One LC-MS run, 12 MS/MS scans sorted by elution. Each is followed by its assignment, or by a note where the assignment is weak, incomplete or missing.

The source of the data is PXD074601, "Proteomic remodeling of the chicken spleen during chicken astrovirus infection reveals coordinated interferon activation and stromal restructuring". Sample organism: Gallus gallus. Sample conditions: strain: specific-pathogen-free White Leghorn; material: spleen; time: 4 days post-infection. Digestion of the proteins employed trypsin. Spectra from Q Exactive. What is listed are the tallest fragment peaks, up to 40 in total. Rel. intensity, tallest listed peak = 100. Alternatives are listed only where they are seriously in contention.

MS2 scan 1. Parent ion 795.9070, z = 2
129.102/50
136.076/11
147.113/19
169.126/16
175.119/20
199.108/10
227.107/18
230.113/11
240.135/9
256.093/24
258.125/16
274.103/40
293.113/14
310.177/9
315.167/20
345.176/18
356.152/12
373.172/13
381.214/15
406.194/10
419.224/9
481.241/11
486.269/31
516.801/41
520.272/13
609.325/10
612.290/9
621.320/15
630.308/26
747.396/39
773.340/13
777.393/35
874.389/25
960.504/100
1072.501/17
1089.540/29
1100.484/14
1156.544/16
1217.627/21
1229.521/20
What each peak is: 147.11 = y1, 419.22 = y4, 520.27 = y5, 621.32 = y6, 960.50 = y9, 1089.54 = y10, 1217.63 = y11, 609.33 = y11++, 274.10 = b3, 373.17 = b4, 630.31 = b6, 129.10 = y1-H2O, 256.09 = b3-H2O, 345.18 = a4, 230.11 = int(TQ)
Best match: GTDVKEPEITTQGSK selected as M+1, probability 99%
Mods: none; Formula: C66H112N18O27; Matched intensity: 47%; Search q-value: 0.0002

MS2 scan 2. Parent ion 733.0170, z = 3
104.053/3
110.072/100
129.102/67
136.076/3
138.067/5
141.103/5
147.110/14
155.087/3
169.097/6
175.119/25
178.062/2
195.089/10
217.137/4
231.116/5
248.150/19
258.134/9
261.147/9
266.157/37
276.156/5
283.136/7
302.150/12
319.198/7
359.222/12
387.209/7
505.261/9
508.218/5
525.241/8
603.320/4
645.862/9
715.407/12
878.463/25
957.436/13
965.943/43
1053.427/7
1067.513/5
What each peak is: 276.16 = y2, 505.26 = y4, 878.46 = y7, 965.94 = y16++, 129.10 = y1-H2O, 957.44 = y16-NH3++, 248.15 = b2-H2O, 141.10 = int(PA-CO), 169.10 = int(PA), 525.24 = int(PANNQ), 110.07 = H immonium, 136.08 = Y immonium
Best match: HKPANNQIEC(mmts)HPYLTQEK selected as M+1, probability 60%

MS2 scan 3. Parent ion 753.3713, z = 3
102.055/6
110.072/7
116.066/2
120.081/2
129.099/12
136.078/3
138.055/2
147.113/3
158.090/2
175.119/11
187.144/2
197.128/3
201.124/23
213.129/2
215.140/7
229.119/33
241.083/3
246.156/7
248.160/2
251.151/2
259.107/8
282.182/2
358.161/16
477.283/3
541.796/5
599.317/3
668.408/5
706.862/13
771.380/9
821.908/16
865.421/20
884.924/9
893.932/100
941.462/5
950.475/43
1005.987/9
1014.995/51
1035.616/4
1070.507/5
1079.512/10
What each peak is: 175.12 = y1, 668.41 = y6, 477.28 = y8++, 541.80 = y9++, 706.86 = y12++, 771.38 = y13++, 821.91 = y14++, 865.42 = y15++, 893.93 = y16++, 950.48 = y17++, 1015.00 = y18++, 1079.51 = y19++, 229.12 = b2, 358.16 = b3, 158.09 = y1-NH3, 884.92 = y16-H2O++, 941.46 = y17-H2O++, 1005.99 = y18-H2O++, 1070.51 = y19-H2O++, 201.12 = a2, 197.13 = int(PV), 102.06 = E immonium
Best match: VEELGSTESNEEREPVPVTR selected as M+1, probability 99%
Mods: none; Formula: C93H153N27O38; Matched intensity: 85%; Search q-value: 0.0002

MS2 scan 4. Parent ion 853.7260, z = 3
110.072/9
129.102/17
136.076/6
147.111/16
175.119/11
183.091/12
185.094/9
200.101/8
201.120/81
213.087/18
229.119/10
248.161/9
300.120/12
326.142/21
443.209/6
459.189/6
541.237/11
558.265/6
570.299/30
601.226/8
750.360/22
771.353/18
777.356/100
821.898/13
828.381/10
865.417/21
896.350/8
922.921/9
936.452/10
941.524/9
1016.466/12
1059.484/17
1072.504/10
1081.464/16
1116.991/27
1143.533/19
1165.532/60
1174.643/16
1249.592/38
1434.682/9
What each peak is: 147.11 = y1, 248.16 = y2, 750.36 = y7, 936.45 = y9, 1249.59 = y12, 1434.68 = y14, 821.90 = y16++, 865.42 = y17++, 922.92 = y18++, 1059.48 = y20++, 1116.99 = y21++, 1165.53 = y22++, 777.36 = y22+++, 229.12 = b2, 129.10 = y1-H2O, 201.12 = a2, 213.09 = int(PD), 300.12 = int(PDS), 601.23 = int(PDSWD), 110.07 = H immonium
Best match: DLPDSWDSHAGKPTDSVSEASQTK selected as M+1, probability 99%
Mods: none; Formula: C107H164N30O43; Matched intensity: 67%; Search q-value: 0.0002

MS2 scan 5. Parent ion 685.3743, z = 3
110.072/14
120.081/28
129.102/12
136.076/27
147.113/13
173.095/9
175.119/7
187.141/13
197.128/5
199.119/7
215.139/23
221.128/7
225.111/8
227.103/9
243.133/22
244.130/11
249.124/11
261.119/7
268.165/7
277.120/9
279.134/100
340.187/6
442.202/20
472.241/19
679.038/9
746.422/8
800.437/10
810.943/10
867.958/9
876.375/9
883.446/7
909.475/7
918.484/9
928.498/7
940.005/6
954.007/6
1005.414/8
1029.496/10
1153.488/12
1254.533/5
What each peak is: 147.11 = y1, 746.42 = b13++, 810.94 = b14++, 867.96 = b15++, 918.48 = b16++, 954.01 = b17++, 129.10 = y1-H2O, 940.01 = y17-H2O++, 249.12 = b4-NH3++, 909.48 = b16-H2O++, 679.04 = p-H2O+++
Best match: RDLEIERPVIGVNENTAK selected as M+1, probability 90%
Mods: none; Formula: C87H149N27O30; Matched intensity: 19%; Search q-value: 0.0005

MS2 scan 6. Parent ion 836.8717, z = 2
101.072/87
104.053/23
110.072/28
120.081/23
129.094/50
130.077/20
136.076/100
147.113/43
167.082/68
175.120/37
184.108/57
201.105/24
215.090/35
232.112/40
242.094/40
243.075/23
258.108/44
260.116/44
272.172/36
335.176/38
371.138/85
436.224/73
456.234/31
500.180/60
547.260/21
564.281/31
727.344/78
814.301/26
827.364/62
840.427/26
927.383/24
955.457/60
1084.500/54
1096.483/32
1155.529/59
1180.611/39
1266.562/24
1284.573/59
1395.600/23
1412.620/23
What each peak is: 147.11 = y1, 335.18 = y3, 436.22 = y4, 564.28 = y5, 727.34 = y6, 840.43 = y7, 955.46 = y8, 1084.50 = y9, 1155.53 = y10, 1284.57 = y11, 1412.62 = y12, 547.26 = y5-NH3, 1266.56 = y11-H2O, 1395.60 = y12-NH3, 242.09 = b2-H2O, 371.14 = b3-NH3, 500.18 = b4-NH3, 814.30 = b7-H2O, 927.38 = b8-H2O, 101.07 = a1, 232.11 = a2, 827.36 = p-H2O++, 258.11 = int(QE), 104.05 = M immonium, 136.08 = Y immonium
Best match: QMQEAEDIYQTGMK selected as M+1, probability 99%
Mods: none; Formula: C69H110N18O26S2; Matched intensity: 69%; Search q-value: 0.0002

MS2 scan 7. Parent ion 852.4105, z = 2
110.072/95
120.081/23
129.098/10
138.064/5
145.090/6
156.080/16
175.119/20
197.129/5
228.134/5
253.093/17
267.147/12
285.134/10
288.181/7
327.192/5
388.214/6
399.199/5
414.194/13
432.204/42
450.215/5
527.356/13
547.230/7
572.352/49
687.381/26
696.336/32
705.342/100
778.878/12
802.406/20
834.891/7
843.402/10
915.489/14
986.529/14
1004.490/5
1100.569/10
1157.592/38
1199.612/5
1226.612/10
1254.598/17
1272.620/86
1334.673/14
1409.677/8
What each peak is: 175.12 = y1, 572.35 = y5, 687.38 = y6, 802.41 = y7, 915.49 = y8, 986.53 = y9, 1100.57 = y10, 1157.59 = y11, 1272.62 = y12, 1409.68 = y13, 705.34 = y13++, 778.88 = y14++, 432.20 = b3, 547.23 = b4, 1254.60 = y12-H2O, 696.34 = y13-H2O++, 414.19 = b3-H2O, 267.15 = a2, 843.40 = p-H2O++, 228.13 = int(VQ), 253.09 = int(HN(deam)), 285.13 = int(FH), 110.07 = H immonium, 120.08 = F immonium
Best match: FFHN(deam)GNAIDDGVQIR, probability 99%
Mods: deamidation on N4; Formula: C75H110N22O24; Error: +0.1 ppm; Matched intensity: 85%; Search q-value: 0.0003

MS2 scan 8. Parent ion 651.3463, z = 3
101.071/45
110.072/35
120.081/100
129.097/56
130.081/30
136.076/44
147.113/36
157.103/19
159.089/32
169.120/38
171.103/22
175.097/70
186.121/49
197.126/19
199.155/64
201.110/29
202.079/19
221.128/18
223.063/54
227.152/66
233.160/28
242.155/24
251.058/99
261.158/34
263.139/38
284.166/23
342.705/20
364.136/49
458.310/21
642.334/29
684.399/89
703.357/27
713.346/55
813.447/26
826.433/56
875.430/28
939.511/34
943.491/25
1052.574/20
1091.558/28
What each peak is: 458.31 = y4, 684.40 = y6, 342.71 = y6++, 813.45 = y7, 197.13 = b2, 101.07 = Q immonium
Best match: VPEGGLQDTLQEPEAVLR selected as M+1, probability 60%

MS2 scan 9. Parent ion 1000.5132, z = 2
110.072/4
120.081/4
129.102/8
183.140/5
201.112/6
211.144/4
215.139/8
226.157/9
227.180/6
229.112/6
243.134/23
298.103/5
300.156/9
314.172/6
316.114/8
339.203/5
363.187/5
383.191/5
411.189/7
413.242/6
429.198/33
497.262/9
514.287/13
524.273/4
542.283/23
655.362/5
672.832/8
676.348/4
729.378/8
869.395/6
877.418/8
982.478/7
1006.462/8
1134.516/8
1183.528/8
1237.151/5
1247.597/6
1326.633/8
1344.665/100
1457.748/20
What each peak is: 363.19 = y3, 676.35 = y6, 877.42 = y8, 1006.46 = y9, 1134.52 = y10, 1247.60 = y11, 1344.67 = y12, 672.83 = y12++, 1457.75 = y13, 729.38 = y13++, 243.13 = b2, 314.17 = b3, 429.20 = b4, 542.28 = b5, 655.36 = b6, 129.10 = y1-H2O, 1326.63 = y12-H2O, 411.19 = b4-H2O, 524.27 = b5-H2O, 215.14 = a2, 514.29 = a5, 211.14 = int(LP), 298.10 = int(EAD-H2O), 300.16 = int(ADI), 316.11 = int(EAD), 339.20 = int(PLQ), 413.24 = int(ADIL)
Best match: LEADILPLQESNAELSEK selected as M+1, probability 99%
Mods: none; Formula: C86H143N21O33; Matched intensity: 81%; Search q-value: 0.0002

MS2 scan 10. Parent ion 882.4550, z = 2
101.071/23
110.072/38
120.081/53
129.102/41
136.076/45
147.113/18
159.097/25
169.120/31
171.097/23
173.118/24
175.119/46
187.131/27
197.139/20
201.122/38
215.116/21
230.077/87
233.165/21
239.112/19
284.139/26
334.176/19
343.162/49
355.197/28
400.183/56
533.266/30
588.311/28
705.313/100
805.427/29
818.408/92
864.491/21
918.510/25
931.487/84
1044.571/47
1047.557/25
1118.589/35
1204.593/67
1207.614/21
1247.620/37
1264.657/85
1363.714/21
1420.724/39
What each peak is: 147.11 = y1, 533.27 = y5, 705.31 = y7, 818.41 = y8, 931.49 = y9, 1044.57 = y10, 1207.61 = y11, 1264.66 = y12, 1363.71 = y13, 1420.72 = y14, 230.08 = b2, 343.16 = b3, 400.18 = b4, 129.10 = y1-H2O, 201.12 = y2-NH3, 1247.62 = y12-NH3, 334.18 = int(GYL), 136.08 = Y immonium
Best match: NDLGVGYLLIGDNSNAK selected as M+1, probability 99%
Mods: none; Formula: C76H123N21O27; Matched intensity: 58%; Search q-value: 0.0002

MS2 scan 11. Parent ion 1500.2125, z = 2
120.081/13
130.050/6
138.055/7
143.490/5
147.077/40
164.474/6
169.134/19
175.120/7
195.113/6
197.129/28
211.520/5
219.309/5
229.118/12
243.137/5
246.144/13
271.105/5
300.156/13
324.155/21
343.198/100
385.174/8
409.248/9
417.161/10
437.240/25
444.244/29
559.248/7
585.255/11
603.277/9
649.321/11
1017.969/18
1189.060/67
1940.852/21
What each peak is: 147.08 = y1, 246.14 = y2, 343.20 = y3, 444.24 = y4, 1189.06 = y23++, 229.12 = b2, 300.16 = b3, 130.05 = y1-NH3, 603.28 = b6-H2O, 169.13 = int(PV-CO), 195.11 = int(PP), 197.13 = int(PV), 324.16 = int(PPE), 437.24 = int(PPEL), 649.32 = int(PPELPD), 120.08 = F immonium
Best match: IDAFSSPPELPDVMKPQDSAGGANETPVQ selected as M+2, probability 90%
Mods: none; Formula: C129H201N33O47S; Matched intensity: 76%; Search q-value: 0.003

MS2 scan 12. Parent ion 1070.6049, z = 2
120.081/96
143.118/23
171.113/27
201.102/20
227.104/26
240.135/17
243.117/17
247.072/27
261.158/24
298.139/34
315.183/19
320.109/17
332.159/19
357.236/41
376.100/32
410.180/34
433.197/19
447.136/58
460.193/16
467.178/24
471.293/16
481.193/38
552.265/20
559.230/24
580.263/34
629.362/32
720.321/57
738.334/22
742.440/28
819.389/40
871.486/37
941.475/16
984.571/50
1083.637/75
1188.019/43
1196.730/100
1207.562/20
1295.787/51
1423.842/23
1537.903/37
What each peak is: 471.29 = y4, 629.36 = y6, 742.44 = y7, 871.49 = y8, 984.57 = y9, 1083.64 = y10, 1196.73 = y11, 1295.79 = y12, 1423.84 = y13, 1537.90 = y14, 171.11 = b2, 143.12 = a2, 120.08 = F immonium
Best match: AVFN(deam)GLNQVIVLELGTNPLK, probability 90%
Mods: deamidation on N4; Formula: C98H162N24O29; Error: +0.6 ppm; Matched intensity: 44%